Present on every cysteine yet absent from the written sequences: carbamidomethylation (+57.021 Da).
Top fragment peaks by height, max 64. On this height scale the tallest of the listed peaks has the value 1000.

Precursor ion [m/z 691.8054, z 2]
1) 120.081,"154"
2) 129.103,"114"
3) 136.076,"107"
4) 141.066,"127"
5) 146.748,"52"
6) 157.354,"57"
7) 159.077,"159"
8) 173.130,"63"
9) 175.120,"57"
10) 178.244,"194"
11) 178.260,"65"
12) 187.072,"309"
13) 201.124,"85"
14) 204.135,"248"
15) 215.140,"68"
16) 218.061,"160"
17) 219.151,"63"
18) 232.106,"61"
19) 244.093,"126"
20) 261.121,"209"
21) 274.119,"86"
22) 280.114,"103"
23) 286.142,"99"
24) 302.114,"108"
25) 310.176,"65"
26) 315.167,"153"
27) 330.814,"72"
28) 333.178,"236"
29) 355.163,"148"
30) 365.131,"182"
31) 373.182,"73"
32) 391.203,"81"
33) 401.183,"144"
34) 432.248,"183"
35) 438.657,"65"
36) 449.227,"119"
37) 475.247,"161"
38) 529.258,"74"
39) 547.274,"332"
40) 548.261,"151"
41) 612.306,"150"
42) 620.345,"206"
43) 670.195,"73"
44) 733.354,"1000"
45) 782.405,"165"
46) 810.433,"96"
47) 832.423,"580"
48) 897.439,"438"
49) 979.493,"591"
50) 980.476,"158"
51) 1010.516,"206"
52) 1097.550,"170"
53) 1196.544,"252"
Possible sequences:
1. GEGCFVWDVEGK 99%
PTMs: only the fixed ones
Formula: C61H87N15O20S
Precursor mass error: -0.7 ppm
Explained intensity: 58%
From protein: Probable ornithine aminotransferase, mitochondrial (oatr-1, Q18040)
Position in protein: 46-57
Organism: Caenorhabditis elegans
Observed mass: 1381.596 Da
Ion assignments:
* 120.081 = immonium F
* 129.103 = y1-H2O
* 159.077 = a2
* 187.072 = b2
* 204.135 = y2
* 218.061 = int(GC)
* 244.093 = b3
* 274.119 = int(WD-CO)
* 286.142 = int(VEG)
* 302.114 = int(WD)
* 315.167 = y3-H2O
* 333.178 = y3
* 365.131 = int(GCF)
* 401.183 = int(VWD)
* 432.248 = y4
* 529.258 = y5-H2O
* 547.274 = y5
* 733.354 = y6
* 832.423 = y7
* 979.493 = y8
* 1196.544 = y10

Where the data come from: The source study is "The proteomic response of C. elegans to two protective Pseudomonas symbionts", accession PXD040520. The sample was prepared from Caenorhabditis elegans. Sample details: material: whole body; genotype: wild type; treatment: Escherichia coli OP50 (control); time: 12 h post L4 (young adult); medium: peptone-free medium plates. Enzymatic digestion was performed using trypsin. Fragmentation by HCD; spectra measured on Orbitrap Fusion Lumos.